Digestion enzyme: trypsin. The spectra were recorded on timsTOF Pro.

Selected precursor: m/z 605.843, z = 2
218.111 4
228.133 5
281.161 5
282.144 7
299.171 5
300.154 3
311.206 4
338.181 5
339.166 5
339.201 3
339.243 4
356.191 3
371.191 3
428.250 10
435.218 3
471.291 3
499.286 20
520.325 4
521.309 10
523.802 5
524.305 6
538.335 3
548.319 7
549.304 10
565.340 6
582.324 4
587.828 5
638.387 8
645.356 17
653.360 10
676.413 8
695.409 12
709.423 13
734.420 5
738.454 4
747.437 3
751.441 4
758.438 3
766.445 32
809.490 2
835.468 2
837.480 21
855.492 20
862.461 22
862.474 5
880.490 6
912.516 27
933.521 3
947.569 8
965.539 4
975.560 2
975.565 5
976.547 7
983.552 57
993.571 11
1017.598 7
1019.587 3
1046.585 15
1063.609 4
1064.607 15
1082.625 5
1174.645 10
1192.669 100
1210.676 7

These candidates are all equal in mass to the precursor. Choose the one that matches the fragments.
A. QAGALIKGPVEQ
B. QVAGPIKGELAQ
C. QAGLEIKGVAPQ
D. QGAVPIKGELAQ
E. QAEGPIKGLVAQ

QVAGPIKGELAQ, labeled B. Matched b and y fragment ions: 2 for A, 15 for B, 2 for C, 11 for D and 4 for E.

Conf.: 0.99
Labelled peaks: 218.111 y(2), 645.356 y(6), 758.438 y(7), 855.492 y(8), 428.250 y(8)++, 912.516 y(9), 983.552 y(10), 1082.625 y(11), 228.133 b(2), 299.171 b(3), 356.191 b(4), 751.441 b(8), 880.490 b(9), 993.571 b(10), 1064.607 b(11), 837.480 y(8)-H2O, 965.539 y(10)-H2O, 281.161 b(3)-H2O, 282.144 b(3)-NH3, 338.181 b(4)-H2O, 339.166 b(4)-NH3, 548.319 b(6)-H2O, 549.304 b(6)-NH3, 676.413 b(7)-H2O, 339.201 b(7)-NH3++, 734.420 b(8)-NH3, 862.474 b(9)-H2O, 975.560 b(10)-H2O, 976.547 b(10)-NH3, 523.802 b(11)-H2O++, 1210.676 prec, 300.154 int(GEL), 371.191 int(GELA), 638.387 int(PIKGEL), 524.305 b(11)-H2O++ isotope